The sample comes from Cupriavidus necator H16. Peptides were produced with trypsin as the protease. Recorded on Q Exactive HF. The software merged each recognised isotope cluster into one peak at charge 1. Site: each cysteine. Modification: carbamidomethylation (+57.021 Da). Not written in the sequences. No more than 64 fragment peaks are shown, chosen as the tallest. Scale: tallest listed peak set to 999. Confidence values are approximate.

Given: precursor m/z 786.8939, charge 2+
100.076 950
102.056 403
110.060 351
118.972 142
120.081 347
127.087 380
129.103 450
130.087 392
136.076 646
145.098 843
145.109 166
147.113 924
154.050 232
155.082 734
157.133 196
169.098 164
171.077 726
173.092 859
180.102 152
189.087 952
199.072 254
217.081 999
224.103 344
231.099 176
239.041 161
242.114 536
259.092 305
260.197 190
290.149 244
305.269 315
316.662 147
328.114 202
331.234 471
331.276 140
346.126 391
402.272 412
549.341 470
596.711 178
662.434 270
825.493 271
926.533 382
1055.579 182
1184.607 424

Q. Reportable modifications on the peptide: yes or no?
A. No reportable modification.

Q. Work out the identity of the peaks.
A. 147.113 -> y1, 260.197 -> y2, 331.234 -> y3, 402.272 -> y4, 549.341 -> y5, 825.493 -> y7, 926.533 -> y8, 1055.579 -> y9, 173.092 -> b2, 129.103 -> y1-H2O, 130.087 -> y1-NH3, 155.082 -> b2-H2O, 242.114 -> b3-H2O, 145.098 -> a2, 171.077 -> int(TS-H2O), 189.087 -> int(TS), 199.072 -> int(SE-H2O), 217.081 -> int(SE), 231.099 -> int(ET), 259.092 -> int(EE), 290.149 -> int(FAA), 328.114 -> int(SEE-H2O), 346.126 -> int(SEE), 102.056 -> Imm-E, 120.081 -> Imm-F, 136.076 -> Imm-Y

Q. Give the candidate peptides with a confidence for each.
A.
1) ATSEEETYLFAAIK - confident

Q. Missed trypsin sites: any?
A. No.

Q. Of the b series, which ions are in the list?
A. b2.